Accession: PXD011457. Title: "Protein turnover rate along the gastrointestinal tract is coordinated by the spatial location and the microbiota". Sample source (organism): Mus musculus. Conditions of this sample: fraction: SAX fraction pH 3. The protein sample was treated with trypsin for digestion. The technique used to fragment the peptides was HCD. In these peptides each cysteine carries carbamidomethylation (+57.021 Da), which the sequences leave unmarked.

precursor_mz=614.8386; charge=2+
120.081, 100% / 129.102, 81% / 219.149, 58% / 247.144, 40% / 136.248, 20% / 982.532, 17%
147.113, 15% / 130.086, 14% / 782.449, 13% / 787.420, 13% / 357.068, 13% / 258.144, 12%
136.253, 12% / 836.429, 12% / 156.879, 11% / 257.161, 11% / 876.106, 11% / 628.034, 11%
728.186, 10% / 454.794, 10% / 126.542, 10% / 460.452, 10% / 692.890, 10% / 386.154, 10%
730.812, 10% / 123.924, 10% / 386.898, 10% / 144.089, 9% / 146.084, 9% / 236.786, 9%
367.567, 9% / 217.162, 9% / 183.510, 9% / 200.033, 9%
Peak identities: y1 +K (147.11), y6 (782.45), y8 +AE (982.53), b2 +VF (247.14), y1-H2O (129.10), y1-NH3 (130.09), y2-H2O (257.16), y2-NH3 (258.14), a2 (219.15), imm F (120.08)
ID: VFAEHKEIQK
Probability: 0.90
Modifications: none
Elemental formula: C56H89N15O16
Calculated monoisotopic mass: 1227.6612 Da
Precursor mass error: +1.2 ppm
Share of listed intensity explained: 58%
Bond coverage: 3 of 9
Protein match: Anterior gradient protein 2 homolog (Agr2, O88312)
Residues: 90-99
Organism: Mus musculus
Neutral mass: 1227.663 Da
Residues the ladder does not order: V1-F2, A3-E4, H5-Q9